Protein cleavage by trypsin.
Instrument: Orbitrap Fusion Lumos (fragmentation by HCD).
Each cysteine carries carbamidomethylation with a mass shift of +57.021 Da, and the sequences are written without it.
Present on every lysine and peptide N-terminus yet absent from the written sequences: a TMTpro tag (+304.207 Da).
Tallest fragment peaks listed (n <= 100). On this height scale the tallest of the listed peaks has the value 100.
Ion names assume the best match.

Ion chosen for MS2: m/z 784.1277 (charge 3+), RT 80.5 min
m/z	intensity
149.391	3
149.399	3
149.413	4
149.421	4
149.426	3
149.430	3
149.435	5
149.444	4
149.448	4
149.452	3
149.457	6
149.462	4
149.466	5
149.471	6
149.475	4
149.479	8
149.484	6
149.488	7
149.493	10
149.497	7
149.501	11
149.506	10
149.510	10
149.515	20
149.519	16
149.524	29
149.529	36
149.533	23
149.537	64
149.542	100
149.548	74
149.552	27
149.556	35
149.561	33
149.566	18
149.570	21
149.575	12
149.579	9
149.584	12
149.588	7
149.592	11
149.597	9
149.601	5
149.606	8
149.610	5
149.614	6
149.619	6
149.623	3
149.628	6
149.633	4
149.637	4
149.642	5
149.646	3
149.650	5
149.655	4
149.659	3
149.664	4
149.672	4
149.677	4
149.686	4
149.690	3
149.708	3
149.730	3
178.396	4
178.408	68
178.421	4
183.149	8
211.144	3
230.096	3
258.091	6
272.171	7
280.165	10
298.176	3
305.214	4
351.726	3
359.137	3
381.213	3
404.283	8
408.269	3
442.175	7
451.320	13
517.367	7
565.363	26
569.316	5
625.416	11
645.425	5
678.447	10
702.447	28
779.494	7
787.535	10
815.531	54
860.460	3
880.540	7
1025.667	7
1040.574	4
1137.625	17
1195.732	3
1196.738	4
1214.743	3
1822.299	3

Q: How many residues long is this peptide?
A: Length: 17 residues.

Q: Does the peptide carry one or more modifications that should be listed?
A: No modifications to list.

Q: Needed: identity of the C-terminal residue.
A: Lysine (K).

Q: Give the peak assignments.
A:
451.320 → y1 +K
565.363 → y2 +N
678.447 → y3 +I
779.494 → y4 +T
880.540 → y5 +T
1040.574 → y6 +C
1137.625 → y7 +P
569.316 → y7++
404.283 → b1 +V
517.367 → b2 +L
645.425 → b4 +GA
702.447 → b5 +G
815.531 → b6 +L
1025.667 → b8 +PI
1195.732 → b10-H2O
787.535 → a6
305.214 → tag ion
1196.738 → b10-H2O 13C

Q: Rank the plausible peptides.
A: VLGAGLPISTPCTTINK
Reliability: 0.99

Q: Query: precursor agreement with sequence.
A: The error is +1.1 ppm, given a calculated m/z of 784.1268.

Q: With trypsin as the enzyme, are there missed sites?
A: No missed sites.